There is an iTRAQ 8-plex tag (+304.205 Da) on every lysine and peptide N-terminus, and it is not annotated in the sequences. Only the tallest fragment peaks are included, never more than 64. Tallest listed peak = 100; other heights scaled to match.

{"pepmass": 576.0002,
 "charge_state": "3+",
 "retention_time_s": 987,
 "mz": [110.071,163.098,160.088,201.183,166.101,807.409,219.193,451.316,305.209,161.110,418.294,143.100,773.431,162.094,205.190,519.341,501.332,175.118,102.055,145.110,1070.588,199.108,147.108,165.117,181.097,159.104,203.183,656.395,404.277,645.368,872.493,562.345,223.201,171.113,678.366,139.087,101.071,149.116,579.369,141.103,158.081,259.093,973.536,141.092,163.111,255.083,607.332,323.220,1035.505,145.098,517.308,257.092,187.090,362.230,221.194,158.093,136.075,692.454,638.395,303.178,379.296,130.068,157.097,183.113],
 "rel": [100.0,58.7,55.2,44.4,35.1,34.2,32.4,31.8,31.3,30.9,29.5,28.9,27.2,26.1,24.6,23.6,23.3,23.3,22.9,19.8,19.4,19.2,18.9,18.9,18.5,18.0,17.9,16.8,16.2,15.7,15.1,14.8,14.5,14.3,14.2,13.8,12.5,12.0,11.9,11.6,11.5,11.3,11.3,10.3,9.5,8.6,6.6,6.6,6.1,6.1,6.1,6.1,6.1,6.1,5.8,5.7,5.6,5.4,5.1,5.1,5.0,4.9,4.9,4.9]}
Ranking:
- ITHPTVQQTLAGR | 99%
Modified residues: only the fixed ones
Chemical formula: C68[13C]7H128N23[15N]O22
Calculated monoisotopic mass: 1724.9840 Da
Precursor error: -3.0 ppm
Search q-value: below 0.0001
Residues the ladder does not order: T9-L10, A11-G12
Fragment matches:
175.118	y1
303.178	y3
517.308	y5
645.368	y6
773.431	y7
872.493	y8
973.536	y9
1070.588	y10
418.294	b1
519.341	b2
656.395	b3
158.093	y1-NH3
501.332	b2-H2O
638.395	b3-H2O
101.071	Imm-Q
110.071	Imm-H
Probably co-isolated: GSGTAEVELQK (3+, m/z 576.33): y1 451.316, b4 607.332, b5 678.366, y3 692.454, b6 807.409

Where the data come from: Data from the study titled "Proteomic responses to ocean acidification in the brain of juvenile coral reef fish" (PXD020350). Sample origin: Acanthochromis polyacanthus. The study examines how elevated CO2 (short-term, long-term developmental and inter-generational exposure) affects the brain proteome of 5-week-old juvenile spiny damselfish whose parents were either behaviourally sensitive or tolerant to elevated CO2. Pools of three brains per treatment and parental phenotype were labelled with iTRAQ 8-plex, giving two experiments (two family lines) each mixing four CO2 treatments for two parental phenotypes. Experimental condition: material: whole brain; time: juvenile, 5 weeks old; extract: protein, tryptic peptides, SCX fractionated; mixed channels: control and elevated CO2 (short-term, long-term, inter-generational) for sensitive and tolerant parental phenotypes. Digestion protease: trypsin. Spectra were acquired on Q Exactive HF.